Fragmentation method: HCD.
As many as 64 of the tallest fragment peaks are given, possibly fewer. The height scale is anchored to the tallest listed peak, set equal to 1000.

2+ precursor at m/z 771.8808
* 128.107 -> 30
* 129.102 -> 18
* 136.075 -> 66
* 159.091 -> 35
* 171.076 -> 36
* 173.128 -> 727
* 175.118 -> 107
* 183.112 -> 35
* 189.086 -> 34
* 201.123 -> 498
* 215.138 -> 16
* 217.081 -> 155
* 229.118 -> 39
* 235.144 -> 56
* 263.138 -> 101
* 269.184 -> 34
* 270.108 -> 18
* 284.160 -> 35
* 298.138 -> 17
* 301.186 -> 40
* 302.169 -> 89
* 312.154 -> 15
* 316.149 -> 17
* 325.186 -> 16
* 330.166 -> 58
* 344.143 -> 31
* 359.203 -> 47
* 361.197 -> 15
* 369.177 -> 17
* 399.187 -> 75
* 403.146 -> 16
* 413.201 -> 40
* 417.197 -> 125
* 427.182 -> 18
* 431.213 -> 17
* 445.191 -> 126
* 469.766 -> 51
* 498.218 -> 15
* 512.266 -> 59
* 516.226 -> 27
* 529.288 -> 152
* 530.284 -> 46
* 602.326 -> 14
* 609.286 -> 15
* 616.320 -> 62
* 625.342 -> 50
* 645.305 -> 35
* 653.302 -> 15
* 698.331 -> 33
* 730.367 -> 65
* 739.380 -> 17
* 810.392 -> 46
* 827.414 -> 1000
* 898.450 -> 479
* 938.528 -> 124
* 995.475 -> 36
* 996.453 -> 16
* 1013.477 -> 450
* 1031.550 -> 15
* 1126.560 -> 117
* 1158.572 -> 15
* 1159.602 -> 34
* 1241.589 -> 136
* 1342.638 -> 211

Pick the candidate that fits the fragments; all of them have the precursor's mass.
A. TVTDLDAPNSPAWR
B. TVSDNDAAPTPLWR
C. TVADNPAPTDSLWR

Which one? A, TVTDLDAPNSPAWR. b and y ions matched: 16 for A, 4 for B and 4 for C.

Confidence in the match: secure
Interpreted peaks:
y7: 827.414
a2: 173.128
b2: 201.123
y8: 898.450
y9: 1013.477
y12: 1342.638
TD internal: 217.081
y4: 529.288
y11: 1241.589
TDLD internal: 445.191
b4: 417.197
y10: 1126.560
y1: 175.118
b3: 302.169
b4-H2O: 399.187
y6: 730.367
y5: 616.320
b5-H2O: 512.266
TDL internal: 330.166
b5: 530.284
y7-NH3: 810.392
DL internal: 229.118
y9-H2O: 995.475
imm W: 159.091
b3-H2O: 284.160
b2-H2O: 183.112
b6: 645.305
TD-CO internal: 189.086
b7-H2O: 698.331
DLD internal: 344.143
VTD-H2O internal: 298.138
VTD internal: 316.149
b10-H2O: 996.453
y2: 361.197
PNSPAW internal: 653.302
TDL-H2O internal: 312.154